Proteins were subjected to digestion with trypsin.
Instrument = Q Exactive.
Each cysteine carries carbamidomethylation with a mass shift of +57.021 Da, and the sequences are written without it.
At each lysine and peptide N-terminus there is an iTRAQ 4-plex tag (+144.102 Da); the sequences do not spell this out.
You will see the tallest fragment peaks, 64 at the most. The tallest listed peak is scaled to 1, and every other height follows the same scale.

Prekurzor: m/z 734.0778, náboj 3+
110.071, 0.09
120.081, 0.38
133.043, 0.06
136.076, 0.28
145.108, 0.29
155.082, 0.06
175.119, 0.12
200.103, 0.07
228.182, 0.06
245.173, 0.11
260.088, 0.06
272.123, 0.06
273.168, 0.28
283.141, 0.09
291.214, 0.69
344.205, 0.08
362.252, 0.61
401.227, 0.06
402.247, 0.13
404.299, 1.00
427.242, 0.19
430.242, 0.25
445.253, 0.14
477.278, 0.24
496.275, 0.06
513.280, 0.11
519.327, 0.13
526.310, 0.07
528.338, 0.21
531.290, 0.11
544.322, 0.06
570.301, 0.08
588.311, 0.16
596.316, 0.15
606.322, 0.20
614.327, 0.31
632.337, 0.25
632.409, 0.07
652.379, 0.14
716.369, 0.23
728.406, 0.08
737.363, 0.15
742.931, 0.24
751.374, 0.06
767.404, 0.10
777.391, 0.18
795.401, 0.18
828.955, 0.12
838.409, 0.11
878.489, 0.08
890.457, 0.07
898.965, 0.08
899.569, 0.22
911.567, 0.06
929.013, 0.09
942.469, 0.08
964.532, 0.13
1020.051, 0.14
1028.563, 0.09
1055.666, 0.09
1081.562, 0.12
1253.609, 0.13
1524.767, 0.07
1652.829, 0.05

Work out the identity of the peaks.
291.214 = y1+, 404.299 = y2+, 519.327 = y3+, 632.409 = y4+, 899.569 = y7+, 1055.666 = y8+, 528.338 = y8++, 742.931 = y12++, 828.955 = y14++, 878.489 = y15++, 929.013 = y16++, 964.532 = y17++, 273.168 = b1+, 344.205 = b2+, 445.253 = b3+, 544.322 = b4+, 716.369 = b6+, 898.965 = b16++, 427.242 = b3-H2O+, 526.310 = b4-H2O+, 890.457 = b16-NH3++, 245.173 = a1+, 728.406 = precursor-NH3+++, 155.082 = int(PG), 272.123 = int(VGD), 496.275 = int(PGLLD), 145.108 = whole tag

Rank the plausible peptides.
QATVGDVNTDRPGLLDLK
Probability correct: 99%
Next best: none

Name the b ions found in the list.
b1, b2, b3, b4, b6 and b16.